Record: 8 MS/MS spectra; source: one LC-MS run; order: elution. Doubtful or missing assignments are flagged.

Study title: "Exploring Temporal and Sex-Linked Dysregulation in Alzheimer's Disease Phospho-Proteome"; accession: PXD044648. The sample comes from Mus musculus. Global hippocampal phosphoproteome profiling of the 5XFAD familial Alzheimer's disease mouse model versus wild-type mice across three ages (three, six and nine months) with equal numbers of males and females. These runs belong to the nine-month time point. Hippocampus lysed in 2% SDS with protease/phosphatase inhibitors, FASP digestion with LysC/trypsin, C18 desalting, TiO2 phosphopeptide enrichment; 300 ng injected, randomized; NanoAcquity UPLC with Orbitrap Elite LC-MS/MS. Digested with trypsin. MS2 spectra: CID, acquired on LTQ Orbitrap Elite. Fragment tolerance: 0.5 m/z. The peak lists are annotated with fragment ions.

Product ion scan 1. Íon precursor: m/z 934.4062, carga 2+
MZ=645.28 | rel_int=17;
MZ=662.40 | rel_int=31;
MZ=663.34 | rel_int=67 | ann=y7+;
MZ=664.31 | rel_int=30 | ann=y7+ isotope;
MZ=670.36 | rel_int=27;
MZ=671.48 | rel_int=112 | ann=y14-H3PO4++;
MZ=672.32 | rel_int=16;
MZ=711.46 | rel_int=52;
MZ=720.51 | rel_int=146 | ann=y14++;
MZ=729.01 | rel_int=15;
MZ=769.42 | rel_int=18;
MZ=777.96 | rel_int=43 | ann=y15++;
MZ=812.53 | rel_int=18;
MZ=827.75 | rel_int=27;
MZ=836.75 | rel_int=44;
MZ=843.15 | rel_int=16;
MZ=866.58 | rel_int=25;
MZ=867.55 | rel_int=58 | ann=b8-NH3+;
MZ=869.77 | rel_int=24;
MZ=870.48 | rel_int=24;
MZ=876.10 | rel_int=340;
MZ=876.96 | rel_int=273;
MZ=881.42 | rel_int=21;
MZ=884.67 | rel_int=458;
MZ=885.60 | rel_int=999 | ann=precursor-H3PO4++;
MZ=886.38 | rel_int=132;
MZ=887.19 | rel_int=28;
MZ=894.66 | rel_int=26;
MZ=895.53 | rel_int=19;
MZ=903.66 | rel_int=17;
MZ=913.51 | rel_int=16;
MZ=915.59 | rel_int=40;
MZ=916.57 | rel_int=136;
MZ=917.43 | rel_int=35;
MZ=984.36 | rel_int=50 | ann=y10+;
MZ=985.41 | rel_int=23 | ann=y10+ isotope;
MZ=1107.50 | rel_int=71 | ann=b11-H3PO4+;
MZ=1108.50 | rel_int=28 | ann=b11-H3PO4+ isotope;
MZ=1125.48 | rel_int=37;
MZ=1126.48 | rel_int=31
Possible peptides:
1) IAEDPSRDGPS(ph)PTSGSSK [40%]
2) IAEDPSRDGPSPTS(ph)GSSK [15%]
3) IAEDPSRDGPSPTSGS(ph)SK [15%]
4) IAEDPSRDGPSPTSGSS(ph)K [15%]
5) something else [15%]
From protein: Ryanodine receptor 2 (Ryr2, E9Q401)
Observed mass: 1866.798 Da

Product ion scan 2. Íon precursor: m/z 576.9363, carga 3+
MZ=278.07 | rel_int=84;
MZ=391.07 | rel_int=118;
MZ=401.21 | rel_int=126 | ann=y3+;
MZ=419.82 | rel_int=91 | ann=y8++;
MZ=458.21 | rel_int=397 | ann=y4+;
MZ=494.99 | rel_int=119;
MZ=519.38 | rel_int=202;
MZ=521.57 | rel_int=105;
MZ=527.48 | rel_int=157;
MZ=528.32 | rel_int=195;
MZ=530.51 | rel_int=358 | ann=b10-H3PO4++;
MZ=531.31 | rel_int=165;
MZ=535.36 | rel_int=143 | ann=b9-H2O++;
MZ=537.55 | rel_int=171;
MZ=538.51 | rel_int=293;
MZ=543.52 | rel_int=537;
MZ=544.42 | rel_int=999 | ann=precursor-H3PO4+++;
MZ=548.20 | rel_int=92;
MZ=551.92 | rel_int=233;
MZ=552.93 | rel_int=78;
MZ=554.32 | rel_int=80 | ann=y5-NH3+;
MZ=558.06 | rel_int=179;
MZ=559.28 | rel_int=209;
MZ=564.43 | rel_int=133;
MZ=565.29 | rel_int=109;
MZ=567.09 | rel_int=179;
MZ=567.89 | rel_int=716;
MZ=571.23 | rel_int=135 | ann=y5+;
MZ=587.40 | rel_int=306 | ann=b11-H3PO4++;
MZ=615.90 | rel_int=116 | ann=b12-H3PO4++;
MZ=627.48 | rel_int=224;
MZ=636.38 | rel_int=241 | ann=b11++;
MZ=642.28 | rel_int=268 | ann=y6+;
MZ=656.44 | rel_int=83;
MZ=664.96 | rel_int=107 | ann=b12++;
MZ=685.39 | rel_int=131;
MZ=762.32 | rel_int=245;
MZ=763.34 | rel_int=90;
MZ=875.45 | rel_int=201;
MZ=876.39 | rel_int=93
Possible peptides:
1) QEHLTDS(ph)PVALGPER [80%]
2) QEHLT(ph)DSPVALGPER [10%]
From protein: DENN domain-containing protein 5B (Dennd5b, A2RSQ0)
Observed mass: 1727.787 Da

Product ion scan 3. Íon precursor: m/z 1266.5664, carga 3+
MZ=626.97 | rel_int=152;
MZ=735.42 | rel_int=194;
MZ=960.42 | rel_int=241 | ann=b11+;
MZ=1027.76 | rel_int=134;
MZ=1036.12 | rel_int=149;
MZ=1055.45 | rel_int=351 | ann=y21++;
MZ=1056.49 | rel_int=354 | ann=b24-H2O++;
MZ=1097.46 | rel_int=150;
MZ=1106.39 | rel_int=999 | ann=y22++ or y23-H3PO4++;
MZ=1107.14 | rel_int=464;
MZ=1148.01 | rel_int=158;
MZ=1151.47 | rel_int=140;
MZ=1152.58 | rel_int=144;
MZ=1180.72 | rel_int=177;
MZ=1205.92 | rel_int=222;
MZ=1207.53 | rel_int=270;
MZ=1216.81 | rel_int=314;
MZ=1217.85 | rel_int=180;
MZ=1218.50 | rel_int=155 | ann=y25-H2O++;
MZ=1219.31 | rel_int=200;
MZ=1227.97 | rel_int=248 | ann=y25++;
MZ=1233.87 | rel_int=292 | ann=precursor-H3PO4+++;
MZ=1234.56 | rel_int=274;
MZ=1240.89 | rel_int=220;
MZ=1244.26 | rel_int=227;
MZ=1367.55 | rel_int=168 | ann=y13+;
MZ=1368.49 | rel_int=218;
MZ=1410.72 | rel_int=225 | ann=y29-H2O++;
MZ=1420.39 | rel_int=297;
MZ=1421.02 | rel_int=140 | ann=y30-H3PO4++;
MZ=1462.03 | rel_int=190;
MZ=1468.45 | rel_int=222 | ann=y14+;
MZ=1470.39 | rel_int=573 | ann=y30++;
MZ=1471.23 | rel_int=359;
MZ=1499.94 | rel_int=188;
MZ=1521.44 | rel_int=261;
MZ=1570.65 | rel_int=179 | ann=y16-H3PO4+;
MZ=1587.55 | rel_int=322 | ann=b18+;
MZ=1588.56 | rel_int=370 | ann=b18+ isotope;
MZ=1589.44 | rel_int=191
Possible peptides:
1) SATPATDGSATPATDGSVTPATDGSITPATDGSVT(ph)PATDR [30%]
2) SATPATDGSATPATDGSVTPATDGSITPATDGS(ph)VTPATDR [20%]
3) SATPATDGSATPATDGSVTPATDGSITPAT(ph)DGSVTPATDR [5%]
4) something else [45%]
Observed mass: 3796.677 Da

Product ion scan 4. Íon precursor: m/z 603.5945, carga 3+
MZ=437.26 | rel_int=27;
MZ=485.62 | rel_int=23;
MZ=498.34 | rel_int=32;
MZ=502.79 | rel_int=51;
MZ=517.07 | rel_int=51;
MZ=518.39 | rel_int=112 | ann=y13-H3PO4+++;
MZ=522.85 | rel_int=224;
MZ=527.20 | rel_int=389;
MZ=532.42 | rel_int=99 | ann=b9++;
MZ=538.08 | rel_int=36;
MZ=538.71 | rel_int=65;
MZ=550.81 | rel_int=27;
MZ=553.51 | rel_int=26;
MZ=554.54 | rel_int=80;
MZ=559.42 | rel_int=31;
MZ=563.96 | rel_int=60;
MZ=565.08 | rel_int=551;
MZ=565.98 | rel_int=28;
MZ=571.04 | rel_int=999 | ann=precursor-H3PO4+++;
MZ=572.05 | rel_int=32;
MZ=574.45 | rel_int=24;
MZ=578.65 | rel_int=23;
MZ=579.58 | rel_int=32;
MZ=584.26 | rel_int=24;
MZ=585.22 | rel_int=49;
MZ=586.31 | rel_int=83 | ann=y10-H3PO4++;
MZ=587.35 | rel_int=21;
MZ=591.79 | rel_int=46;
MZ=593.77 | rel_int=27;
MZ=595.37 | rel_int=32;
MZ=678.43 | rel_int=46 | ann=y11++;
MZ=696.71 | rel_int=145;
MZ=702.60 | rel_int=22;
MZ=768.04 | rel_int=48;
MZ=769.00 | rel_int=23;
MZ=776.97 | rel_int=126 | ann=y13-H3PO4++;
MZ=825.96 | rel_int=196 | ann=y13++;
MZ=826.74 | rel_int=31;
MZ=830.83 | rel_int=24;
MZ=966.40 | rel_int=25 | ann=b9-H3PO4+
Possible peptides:
1) SAS(ph)QSS(ph)LDKLDQELK [45%]
2) SAS(ph)QS(ph)SLDKLDQELK [35%]
3) SASQS(ph)S(ph)LDKLDQELK [5%]
4) something else [15%]
From protein: C-Jun-amino-terminal kinase-interacting protein 4 (Spag9, Q58A65)
Observed mass: 1807.762 Da

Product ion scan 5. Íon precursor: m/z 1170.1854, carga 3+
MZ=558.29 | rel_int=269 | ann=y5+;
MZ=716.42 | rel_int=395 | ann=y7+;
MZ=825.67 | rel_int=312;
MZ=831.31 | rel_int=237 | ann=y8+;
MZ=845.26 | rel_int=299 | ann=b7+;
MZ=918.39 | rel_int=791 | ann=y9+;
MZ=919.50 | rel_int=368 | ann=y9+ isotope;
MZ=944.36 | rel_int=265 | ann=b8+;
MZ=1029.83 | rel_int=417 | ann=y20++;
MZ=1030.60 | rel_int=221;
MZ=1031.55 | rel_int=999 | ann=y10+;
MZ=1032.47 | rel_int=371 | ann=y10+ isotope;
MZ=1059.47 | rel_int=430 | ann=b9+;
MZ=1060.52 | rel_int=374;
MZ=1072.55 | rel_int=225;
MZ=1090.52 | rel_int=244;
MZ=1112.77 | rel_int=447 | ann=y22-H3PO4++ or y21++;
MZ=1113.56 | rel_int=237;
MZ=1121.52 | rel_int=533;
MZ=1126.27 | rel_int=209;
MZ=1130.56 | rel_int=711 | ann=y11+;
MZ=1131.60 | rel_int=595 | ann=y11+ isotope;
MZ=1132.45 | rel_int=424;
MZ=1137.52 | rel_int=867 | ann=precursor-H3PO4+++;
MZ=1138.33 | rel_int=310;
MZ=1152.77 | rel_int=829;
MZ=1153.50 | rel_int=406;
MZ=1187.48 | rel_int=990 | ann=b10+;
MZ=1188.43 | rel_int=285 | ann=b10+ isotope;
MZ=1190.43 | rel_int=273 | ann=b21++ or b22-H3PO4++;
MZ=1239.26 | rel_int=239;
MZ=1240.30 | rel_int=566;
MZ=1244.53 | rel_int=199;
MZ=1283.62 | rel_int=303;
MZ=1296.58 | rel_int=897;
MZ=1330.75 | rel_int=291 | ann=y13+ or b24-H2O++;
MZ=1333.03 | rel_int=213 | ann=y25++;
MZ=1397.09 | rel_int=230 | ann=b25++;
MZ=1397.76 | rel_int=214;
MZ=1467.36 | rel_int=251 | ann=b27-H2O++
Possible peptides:
1) REESPMDVDQPS(ph)PSAQDTQSIVISDGTPQGEK [80%]
2) REESPMDVDQPSPS(ph)AQDTQSIVISDGTPQGEK [5%]
3) something else [15%]
From protein: E3 ubiquitin-protein ligase HUWE1 (Huwe1, Q7TMY8)
Observed mass: 3507.534 Da

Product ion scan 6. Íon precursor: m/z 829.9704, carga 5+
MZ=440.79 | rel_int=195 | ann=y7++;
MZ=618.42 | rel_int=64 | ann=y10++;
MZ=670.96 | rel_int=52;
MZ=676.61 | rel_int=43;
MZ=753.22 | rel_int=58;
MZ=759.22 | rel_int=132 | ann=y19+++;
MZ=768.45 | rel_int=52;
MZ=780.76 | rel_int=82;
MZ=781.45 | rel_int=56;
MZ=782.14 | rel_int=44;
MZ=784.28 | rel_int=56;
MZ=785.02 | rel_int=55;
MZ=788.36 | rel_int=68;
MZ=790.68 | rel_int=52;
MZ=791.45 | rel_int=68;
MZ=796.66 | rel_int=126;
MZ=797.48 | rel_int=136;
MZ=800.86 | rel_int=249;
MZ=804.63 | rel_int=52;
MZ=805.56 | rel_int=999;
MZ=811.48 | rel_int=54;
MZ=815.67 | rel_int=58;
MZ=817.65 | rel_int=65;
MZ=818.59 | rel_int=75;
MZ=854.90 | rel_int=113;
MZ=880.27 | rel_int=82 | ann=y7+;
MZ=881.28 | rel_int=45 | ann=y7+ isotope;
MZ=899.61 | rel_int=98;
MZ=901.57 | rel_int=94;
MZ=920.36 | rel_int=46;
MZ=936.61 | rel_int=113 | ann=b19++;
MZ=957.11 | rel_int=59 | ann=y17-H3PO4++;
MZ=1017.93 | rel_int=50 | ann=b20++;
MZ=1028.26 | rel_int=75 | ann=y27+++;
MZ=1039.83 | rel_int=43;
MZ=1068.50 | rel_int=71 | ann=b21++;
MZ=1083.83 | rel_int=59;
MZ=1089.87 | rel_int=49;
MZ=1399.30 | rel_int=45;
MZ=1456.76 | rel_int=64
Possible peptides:
1) ASQPSPPAQEAGYSTLAQSYTPDHPSELPEEPSS(ph)PQER [45%]
2) ASQPSPPAQEAGYSTLAQSYTPDHPSELPEEPS(ph)SPQER [10%]
3) something else [45%]
Observed mass: 4144.816 Da

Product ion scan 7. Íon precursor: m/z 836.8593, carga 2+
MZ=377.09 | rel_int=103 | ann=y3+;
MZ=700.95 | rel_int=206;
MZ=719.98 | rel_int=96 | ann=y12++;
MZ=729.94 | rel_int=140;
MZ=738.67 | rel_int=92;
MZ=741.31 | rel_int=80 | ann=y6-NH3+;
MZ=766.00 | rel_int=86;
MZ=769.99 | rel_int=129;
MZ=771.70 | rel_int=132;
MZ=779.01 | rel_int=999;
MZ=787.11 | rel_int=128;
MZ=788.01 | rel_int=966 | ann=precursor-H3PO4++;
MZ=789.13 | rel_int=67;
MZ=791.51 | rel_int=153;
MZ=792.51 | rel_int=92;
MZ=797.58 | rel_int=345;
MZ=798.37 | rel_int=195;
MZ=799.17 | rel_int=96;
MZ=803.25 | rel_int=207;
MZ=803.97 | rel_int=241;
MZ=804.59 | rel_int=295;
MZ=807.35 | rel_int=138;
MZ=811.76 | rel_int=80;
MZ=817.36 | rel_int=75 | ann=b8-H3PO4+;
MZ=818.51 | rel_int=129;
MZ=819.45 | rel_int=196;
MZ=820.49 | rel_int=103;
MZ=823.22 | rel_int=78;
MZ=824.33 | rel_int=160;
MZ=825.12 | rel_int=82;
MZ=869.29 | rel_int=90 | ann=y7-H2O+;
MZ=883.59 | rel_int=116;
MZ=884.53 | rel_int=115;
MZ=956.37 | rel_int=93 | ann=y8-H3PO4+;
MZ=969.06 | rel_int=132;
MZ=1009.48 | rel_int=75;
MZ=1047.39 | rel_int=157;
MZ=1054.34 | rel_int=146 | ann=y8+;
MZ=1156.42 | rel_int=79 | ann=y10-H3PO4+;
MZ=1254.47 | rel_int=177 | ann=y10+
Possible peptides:
1) YAALSLS(ph)ETS(ph)LTEK [30%]
2) YAALSLSET(ph)S(ph)LTEK [20%]
3) YAALSLS(ph)ET(ph)SLTEK [10%]
4) YAALS(ph)LSETS(ph)LTEK [10%]
5) something else [30%]
Observed mass: 1671.704 Da

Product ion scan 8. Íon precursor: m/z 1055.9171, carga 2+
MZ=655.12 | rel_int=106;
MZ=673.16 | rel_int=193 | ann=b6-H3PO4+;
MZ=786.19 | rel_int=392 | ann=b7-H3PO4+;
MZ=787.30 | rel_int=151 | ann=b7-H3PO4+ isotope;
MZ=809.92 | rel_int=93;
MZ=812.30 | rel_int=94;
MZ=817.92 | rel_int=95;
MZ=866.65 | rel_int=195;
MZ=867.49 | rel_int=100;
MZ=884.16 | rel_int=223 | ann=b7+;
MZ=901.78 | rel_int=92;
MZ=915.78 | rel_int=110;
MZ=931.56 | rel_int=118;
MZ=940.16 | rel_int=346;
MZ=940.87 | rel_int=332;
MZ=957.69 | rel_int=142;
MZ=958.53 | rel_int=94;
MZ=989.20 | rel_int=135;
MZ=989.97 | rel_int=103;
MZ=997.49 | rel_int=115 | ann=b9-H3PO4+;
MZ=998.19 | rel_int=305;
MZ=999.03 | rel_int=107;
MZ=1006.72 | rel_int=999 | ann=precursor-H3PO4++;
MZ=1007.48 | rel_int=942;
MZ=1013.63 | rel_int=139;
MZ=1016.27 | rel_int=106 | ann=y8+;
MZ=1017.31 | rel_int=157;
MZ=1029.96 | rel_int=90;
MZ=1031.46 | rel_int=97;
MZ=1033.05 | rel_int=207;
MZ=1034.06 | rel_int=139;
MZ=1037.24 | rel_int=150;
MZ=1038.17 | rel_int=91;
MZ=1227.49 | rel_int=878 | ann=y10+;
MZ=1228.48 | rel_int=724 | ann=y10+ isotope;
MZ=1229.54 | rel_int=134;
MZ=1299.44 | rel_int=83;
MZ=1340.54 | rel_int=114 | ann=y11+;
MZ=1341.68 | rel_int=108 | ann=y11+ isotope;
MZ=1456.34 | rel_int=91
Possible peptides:
1) (ac)-S(ph)DTSEEIPNFEEMFASR [35%]
2) (ac)-SDTS(ph)EEIPNFEEMFASR [15%]
3) (ac)-SDT(ph)SEEIPNFEEMFASR [10%]
4) something else [40%]
Observed mass: 2109.820 Da